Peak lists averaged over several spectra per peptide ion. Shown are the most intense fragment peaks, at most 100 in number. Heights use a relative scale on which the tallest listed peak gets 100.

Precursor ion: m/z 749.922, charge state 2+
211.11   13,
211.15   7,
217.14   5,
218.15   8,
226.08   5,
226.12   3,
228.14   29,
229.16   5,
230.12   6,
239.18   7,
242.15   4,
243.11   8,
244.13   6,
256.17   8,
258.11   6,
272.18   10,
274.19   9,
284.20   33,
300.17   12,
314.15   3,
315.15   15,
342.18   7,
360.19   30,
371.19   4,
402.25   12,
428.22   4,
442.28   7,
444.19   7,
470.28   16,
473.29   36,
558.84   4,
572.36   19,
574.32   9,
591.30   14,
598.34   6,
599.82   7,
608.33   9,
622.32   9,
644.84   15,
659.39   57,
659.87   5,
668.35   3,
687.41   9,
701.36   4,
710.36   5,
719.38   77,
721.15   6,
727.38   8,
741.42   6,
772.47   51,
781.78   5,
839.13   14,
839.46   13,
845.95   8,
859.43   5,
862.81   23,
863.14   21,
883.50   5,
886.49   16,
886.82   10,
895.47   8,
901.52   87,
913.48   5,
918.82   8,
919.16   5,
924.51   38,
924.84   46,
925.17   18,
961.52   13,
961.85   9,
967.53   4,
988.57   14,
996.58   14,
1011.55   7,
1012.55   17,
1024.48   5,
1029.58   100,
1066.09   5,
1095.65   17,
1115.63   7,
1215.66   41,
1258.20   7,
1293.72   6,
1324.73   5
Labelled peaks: 274.19 (y(2)), 402.25 (y(3)), 473.29 (y(4)), 572.36 (y(5)), 659.39 (y(6)), 772.47 (y(7)), 901.52 (y(8)), 1029.58 (y(9)), 1215.66 (y(10)), 608.33 (y(10)²⁺), 284.20 (b(3)), 470.28 (b(4)), 598.34 (b(5)), 727.38 (b(6)), 1324.73 (b(12)), 1012.55 (y(9)-NH3), 599.82 (y(10)-NH3²⁺), 442.28 (a(4)), 741.42 (precursor-NH3²⁺), 228.14 (internal QV), 230.12 (internal QE-CO), 258.11 (internal QE), 272.18 (internal LW-CO), 300.17 (internal LW), 315.15 (internal WQ), 371.19 (internal QEL), 444.19 (internal WQE)
Peptide: GLLWQELSVAQVR
Confidence: very strong, 99%
Molecular formula: C68H111N19O19
Monoisotopic mass: 1497.8304 Da
Cleavages seen: 10 of 12

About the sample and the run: The sample was prepared from Escherichia coli. Dissociation method: HCD.